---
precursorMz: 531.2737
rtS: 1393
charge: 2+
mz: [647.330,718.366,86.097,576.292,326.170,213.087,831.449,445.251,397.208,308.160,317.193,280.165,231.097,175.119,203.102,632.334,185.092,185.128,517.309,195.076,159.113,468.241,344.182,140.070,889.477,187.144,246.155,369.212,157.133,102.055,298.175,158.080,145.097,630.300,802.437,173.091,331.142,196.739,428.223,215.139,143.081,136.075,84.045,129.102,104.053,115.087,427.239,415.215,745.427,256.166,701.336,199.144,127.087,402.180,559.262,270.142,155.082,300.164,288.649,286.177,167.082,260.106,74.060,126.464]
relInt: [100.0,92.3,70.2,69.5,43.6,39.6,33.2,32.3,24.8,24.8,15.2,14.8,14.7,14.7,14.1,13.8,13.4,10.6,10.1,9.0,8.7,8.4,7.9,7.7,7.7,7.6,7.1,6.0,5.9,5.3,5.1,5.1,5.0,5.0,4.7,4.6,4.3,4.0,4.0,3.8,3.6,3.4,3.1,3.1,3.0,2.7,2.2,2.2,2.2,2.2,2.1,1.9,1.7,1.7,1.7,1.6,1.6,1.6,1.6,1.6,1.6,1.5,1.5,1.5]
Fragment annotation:
mz,ion
74.060,immonium T
84.045,immonium E-H2O
86.097,immonium L/I
102.055,a1
104.053,immonium M
115.087,AA-CO internal
143.081,AA internal
157.133,LA-CO internal
175.119,y1
185.128,LA internal
187.144,TL-CO internal
203.102,a2
213.087,b2-H2O
215.139,TL internal
231.097,b2
246.155,y2
256.166,LAA internal
260.106,MQ internal
286.177,TLA internal
288.649,y5^2
300.164,y3-NH3
317.193,y3
326.170,b3-H2O
331.142,AMQ internal
344.182,b3
397.208,b4-H2O
402.180,AAMQ internal
415.215,b4
427.239,y4-H2O
428.223,y4-NH3
445.251,y4
468.241,b5-H2O
559.262,y5-NH3
576.292,y5
630.300,y6-NH3
647.330,y6
701.336,y7-NH3
718.366,y7
831.449,y8
Candidate: ETLAAMQAAR
Conf.: secure, 99%
Modified residues: none; Formula: C43H76N14O15S; Cleavages seen: 8 of 9; Species: Sordaria macrospora; Stretches of unproven order: E1-T2

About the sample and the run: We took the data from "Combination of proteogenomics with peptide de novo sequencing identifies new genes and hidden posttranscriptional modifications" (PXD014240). Sample species: Sordaria macrospora. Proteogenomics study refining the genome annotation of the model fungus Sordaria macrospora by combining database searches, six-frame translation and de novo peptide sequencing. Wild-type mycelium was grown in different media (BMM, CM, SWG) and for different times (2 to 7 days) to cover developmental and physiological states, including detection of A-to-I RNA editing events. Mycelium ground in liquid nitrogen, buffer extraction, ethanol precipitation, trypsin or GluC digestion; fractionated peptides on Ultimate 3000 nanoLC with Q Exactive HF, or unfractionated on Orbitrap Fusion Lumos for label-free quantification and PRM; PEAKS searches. Conditions of this sample: strain: R19027 (wild type); genotype: wild type; genome: PRJNA391581; material: mycelium; time: 7 days; medium: BMM liquid medium; method: trypsin digestion, pH 8. Proteins were cut into peptides with trypsin.